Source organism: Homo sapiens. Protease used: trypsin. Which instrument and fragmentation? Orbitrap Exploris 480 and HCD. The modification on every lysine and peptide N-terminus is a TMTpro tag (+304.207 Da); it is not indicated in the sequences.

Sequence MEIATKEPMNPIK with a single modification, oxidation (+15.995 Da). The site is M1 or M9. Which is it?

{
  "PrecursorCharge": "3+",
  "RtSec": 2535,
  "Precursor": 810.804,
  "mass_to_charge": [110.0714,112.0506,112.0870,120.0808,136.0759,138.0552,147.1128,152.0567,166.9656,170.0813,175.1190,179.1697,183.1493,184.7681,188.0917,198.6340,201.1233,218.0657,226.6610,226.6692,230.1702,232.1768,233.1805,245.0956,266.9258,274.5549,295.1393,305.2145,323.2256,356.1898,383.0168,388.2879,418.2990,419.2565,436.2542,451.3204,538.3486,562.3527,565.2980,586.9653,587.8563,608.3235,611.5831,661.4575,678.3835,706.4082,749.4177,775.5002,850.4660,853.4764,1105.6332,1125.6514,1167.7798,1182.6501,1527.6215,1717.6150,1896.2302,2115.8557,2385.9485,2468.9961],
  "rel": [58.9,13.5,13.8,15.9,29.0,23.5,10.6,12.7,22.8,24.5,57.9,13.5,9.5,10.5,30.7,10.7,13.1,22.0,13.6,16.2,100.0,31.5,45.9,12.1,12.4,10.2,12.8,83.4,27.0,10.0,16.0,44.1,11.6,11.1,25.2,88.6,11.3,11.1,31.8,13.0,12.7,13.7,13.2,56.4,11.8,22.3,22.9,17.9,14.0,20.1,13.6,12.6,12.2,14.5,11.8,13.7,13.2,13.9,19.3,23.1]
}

b1 at 436.2542, b2 at 565.2980 and b4 at 749.4177 will fit M9 but will not fit M1. The modification sits at M9, so the peptide is MEIATKEPM[Oxidation]NPIK.

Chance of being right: 0.99
Fragment annotation: y1 = 451.3204, intact tag = 305.2145, y3 = 661.4575, b2 = 565.2980, b1 = 436.2542, b4 = 749.4177, b7^2+ = 706.4082, y4 = 775.5002, b5 = 850.4660, b3 = 678.3835